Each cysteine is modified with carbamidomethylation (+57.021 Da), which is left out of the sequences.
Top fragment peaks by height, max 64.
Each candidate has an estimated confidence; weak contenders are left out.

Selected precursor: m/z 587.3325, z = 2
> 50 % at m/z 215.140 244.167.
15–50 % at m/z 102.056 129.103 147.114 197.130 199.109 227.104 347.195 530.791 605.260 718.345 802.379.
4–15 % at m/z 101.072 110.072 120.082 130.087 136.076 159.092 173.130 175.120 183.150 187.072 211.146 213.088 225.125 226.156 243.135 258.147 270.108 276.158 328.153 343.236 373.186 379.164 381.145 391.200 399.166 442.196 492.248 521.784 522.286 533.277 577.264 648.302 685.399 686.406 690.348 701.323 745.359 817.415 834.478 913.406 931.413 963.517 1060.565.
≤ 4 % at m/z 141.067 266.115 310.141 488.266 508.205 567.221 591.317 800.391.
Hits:
- IPETNYIVPK (almost certain)
Mods: none
Mass error: +5.4 ppm
Bond coverage: 7 of 9
Protein match: Lanosterol 14-alpha demethylase (ERG11, P10613)
Species: Candida albicans
Labelled peaks: 147.11 (y1); 244.17 (y2); 343.24 (y3); 834.48 (y7); 963.52 (y8); 1060.57 (y9); 530.79 (y9(2+)); 211.15 (b2); 718.35 (b6); 129.10 (y1-H2O); 130.09 (y1-NH3); 226.16 (y2-H2O); 521.78 (y9-H2O(2+)); 701.32 (b6-NH3); 183.15 (a2); 690.35 (a6); 310.14 (int PET-H2O); 328.15 (int PET); 379.16 (int TNY); 391.20 (int NYI); 442.20 (int PETN); 492.25 (int TNYI); 508.21 (int ETNY); 605.26 (int PETNY); 102.06 (Imm-E); 136.08 (Imm-Y)
Apparently also in the isolation window: ELEGPDWAEK (2+, m/z 587.28): 243.14 (b2); 276.16 (y2); 347.20 (y3); 533.28 (y4); 648.30 (y5); 745.36 (y6); 802.38 (y7)

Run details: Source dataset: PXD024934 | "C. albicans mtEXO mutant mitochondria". The material is from Candida albicans. Conditions of this sample: material: isolated mitochondria; extract: FASP trypsin digest. Digestion protease: trypsin. Precursors were fragmented using HCD; instrument: LTQ Orbitrap Elite.